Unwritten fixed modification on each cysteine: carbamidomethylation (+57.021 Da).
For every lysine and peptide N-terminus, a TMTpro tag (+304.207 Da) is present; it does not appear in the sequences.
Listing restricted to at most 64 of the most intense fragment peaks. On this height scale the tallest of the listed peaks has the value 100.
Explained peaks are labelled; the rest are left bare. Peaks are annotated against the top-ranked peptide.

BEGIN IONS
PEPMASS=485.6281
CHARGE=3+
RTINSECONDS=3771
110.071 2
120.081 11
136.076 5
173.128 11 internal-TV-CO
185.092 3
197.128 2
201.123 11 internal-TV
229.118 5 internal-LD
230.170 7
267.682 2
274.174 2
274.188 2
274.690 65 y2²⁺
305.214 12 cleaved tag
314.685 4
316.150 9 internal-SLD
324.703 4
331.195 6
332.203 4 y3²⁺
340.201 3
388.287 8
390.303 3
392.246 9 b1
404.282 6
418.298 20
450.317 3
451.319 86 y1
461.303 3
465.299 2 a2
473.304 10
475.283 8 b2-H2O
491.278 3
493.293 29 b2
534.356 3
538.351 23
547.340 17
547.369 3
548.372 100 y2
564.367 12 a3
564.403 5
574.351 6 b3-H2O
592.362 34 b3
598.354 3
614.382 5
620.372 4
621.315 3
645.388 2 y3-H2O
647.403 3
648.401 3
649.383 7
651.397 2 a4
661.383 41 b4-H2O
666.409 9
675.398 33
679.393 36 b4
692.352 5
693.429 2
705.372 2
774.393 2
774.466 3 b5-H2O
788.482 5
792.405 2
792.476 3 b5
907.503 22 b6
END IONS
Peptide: STVSLDPK
Conf.: very high
Modifications: only the fixed ones; Chemical formula: C52[13C]14H113N11[15N]4O20; Monoisotopic mass: 1453.8637 Da; Precursor error: -0.9 ppm; Backbone bonds with an ion: 7 of 7; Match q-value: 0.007; Taxon: Homo sapiens; Measured neutral mass: 1453.862 Da

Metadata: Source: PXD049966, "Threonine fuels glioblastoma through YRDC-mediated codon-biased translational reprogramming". Sample organism: Homo sapiens. Experimental condition: strain: GSC456; material: glioblastoma stem cells; health: glioblastoma; fraction: 04. enzyme=trypsin. Mass spectrometer Orbitrap Fusion Lumos, fragmentation HCD.